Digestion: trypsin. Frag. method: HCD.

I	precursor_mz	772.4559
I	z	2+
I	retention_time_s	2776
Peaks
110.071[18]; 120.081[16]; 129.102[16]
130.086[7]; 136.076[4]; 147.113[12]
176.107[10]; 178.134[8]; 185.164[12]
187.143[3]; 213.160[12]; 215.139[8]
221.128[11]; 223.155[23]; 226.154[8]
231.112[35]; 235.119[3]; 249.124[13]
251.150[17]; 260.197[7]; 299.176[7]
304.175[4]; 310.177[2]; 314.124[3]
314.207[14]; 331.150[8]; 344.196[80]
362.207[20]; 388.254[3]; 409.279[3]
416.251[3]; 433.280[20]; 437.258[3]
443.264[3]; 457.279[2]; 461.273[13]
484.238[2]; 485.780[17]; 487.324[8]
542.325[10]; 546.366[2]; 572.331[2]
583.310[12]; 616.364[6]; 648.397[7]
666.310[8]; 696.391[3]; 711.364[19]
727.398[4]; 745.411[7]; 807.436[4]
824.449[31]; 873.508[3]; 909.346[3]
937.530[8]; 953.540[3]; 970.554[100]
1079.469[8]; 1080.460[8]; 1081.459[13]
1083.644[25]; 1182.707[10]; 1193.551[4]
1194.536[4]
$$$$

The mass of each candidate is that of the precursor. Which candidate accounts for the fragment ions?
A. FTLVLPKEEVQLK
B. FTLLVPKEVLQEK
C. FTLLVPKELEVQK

Candidate A. Match counts for b and y ions: 17 for A, 11 for B and 11 for C.

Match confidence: 0.99
Fragment annotation: y_8+ at 970.554; b_3-H2O+ at 344.196; b_2-H2O+ at 231.112; y_9+ at 1083.644; b_3+ at 362.207; a_4+ at 433.280; internal PKEEVQ at 711.364; y_8++ at 485.780; imm. F at 120.081; y_1-H2O+ at 129.102; internal TLV at 314.207; b_4+ at 461.273; b_2+ at 249.124; internal LV-CO at 185.164; y_1+ at 147.113; internal LV at 213.160; internal PKEEV at 583.310; a_2+ at 221.128; y_10+ at 1182.707; y_9++ at 542.325; internal TL at 215.139; y_4+ at 487.324; internal PK at 226.154; y_1-NH3+ at 130.086; y_6+ at 745.411; y_11++ at 648.397; y_2+ at 260.197; y_5+ at 616.364; y_6-H2O+ at 727.398; y_3+ at 388.254; b_4-H2O+ at 443.264; internal TL-CO at 187.143; y_7++ at 437.258; y_8-NH3+ at 953.540; y_7+ at 873.508; internal PKEE at 484.238